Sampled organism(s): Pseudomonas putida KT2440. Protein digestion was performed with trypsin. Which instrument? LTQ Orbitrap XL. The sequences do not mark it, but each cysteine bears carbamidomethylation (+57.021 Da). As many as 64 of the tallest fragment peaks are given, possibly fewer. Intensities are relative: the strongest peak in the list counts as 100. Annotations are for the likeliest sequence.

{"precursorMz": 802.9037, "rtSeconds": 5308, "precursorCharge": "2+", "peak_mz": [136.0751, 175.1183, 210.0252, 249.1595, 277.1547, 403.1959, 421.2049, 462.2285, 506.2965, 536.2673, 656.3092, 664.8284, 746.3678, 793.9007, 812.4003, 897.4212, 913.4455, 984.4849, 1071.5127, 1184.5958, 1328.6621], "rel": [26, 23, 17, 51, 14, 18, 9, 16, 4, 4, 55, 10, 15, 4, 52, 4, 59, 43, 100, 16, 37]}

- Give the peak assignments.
  y1 at 175.1183, y4 at 462.2285, y6 at 656.3092, y8 at 812.4003, y9 at 913.4455, y10 at 984.4849, y11 at 1071.5127, y11^2 at 536.2673, y12 at 1184.5958, y14 at 1328.6621, y14^2 at 664.8284, y15^2 at 746.3678, b2 at 277.1547, b4 at 421.2049, b4-H2O at 403.1959, a2 at 249.1595, precursor-H2O^2 at 793.9007, imm Y at 136.0751

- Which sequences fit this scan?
  LYGSLSATGVGHATDR (prob. 99%)

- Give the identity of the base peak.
  m/z 1071.5127: y11, the last 11 residues (SATGVGHATDR), charge 1+.

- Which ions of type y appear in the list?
  y1, y4, y6, y8, y9, y10, y11, y12, y14 and y15.